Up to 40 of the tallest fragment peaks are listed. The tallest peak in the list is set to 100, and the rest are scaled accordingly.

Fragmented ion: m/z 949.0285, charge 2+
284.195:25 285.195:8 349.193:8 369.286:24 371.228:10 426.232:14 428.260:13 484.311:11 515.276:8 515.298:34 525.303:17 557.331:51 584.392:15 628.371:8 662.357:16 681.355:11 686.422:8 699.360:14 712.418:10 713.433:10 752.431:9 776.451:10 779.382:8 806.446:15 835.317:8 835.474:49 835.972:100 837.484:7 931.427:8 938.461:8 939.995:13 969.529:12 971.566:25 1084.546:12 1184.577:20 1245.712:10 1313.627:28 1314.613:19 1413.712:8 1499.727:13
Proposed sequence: [Carbamidomethyl]-GLPLGSAVSSPVLFSPVGR
Confidence in the match: 40%
Could also be: another sequence or form (60%)
Ions assigned:
ion	m/z
y4	428.260
y5	515.298
y6	662.357
y9	971.566
y17++	835.474
b8	752.431
int. PLGSA	426.232
int. PLGSAV	525.303

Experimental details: Derived from Homo sapiens. The sample: strain: FreeStyle 293-F; material: cells; treatment: glucagon (1-29); dose: 1 µM; time: 10 min. The sample was digested using trypsin.